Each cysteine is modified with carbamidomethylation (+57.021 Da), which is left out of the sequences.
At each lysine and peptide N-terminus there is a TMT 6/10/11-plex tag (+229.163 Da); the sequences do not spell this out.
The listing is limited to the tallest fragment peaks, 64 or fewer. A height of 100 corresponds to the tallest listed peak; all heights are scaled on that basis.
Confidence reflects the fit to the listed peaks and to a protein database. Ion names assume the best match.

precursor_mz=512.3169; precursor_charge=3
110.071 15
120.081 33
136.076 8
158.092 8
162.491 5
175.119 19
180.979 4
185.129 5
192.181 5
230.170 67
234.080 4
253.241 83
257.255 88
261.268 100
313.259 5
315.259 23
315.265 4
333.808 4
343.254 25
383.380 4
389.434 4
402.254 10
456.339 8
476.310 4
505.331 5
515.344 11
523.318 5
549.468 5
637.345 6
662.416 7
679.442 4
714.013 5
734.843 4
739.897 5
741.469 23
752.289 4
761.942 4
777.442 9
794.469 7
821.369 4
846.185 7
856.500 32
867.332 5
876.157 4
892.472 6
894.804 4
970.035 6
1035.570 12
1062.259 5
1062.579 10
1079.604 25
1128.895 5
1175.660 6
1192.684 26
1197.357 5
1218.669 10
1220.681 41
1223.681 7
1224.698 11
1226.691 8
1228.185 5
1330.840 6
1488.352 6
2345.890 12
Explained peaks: y1 175.119 | y3 679.442 | y4 794.469 | y7 1079.604 | y8 1192.684 | b1 343.254 | b2 456.339 | b5 741.469 | b6 856.500 | y1-NH3 158.092 | y2-NH3 515.344 | y3-NH3 662.416 | y4-NH3 777.442 | y5-NH3 892.472 | y7-NH3 1062.579 | y8-NH3 1175.660 | a1 315.259 | F immonium 120.081 | intact tag 230.170
Potential peptides: {"ILGIDDFKR": "secure, 99%"}
Modified residues: only the fixed ones
Calculated mass: 1533.9285 Da
Cleavages seen: 5 of 8
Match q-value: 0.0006
Order taken from the database: G3-D5, F7-K8

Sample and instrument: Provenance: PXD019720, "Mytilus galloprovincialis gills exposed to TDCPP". The biological material was derived from Mytilus galloprovincialis. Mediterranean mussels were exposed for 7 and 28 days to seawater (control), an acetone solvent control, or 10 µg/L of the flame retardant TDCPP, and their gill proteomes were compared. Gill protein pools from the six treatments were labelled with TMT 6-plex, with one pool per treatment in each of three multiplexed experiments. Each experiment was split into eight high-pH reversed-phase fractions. Experimental condition: run type: fraction series; material: gills; mixed conditions: control, solvent control (acetone) and TDCPP 10 µg/L at 7 and 28 days; extract: high pH reversed-phase peptide fraction; fraction: fraction 7. Peptides were generated by digestion with trypsin. Measurements were performed with LTQ Orbitrap Elite as the instrument.